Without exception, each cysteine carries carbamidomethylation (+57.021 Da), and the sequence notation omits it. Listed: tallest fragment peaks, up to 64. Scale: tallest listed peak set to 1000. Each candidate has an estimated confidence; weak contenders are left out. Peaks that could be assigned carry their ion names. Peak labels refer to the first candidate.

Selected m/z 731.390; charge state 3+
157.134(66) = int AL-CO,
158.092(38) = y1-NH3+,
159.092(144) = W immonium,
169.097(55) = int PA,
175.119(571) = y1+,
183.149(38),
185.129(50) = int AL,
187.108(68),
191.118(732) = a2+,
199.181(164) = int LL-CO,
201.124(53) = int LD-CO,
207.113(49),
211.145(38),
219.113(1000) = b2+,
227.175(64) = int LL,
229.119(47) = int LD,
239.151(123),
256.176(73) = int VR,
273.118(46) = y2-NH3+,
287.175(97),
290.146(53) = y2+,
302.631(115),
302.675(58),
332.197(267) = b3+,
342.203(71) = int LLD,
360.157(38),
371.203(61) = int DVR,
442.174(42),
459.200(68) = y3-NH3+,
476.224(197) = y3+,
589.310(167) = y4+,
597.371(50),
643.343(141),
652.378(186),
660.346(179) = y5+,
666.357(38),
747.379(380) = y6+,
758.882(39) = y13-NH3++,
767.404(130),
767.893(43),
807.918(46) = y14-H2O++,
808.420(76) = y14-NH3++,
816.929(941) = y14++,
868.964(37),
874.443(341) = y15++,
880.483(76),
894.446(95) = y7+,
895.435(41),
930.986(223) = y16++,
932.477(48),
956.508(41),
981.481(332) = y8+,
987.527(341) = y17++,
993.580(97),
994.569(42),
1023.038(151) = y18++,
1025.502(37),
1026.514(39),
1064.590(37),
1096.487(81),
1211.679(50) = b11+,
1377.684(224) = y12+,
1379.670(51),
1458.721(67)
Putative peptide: FALLDVRPALDSFSALWDR
Confidence: confident
Mods: none; Molecular formula: C102H154N26O28; Monoisotopic mass: 2191.1426 Da; Share of listed intensity explained: 79%; Cleavages seen: 14 of 18; Taxon: Echinococcus multilocularis; Neutral mass: 2191.148 Da

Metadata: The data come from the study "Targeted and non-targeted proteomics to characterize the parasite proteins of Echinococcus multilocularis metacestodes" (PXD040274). Sample origin: Echinococcus multilocularis. The sample: material: metacestode vesicle tissue; method: nanoLC C18, Q Exactive, data-dependent label-free. Proteins were cut into peptides with trypsin. Fragmentation = HCD.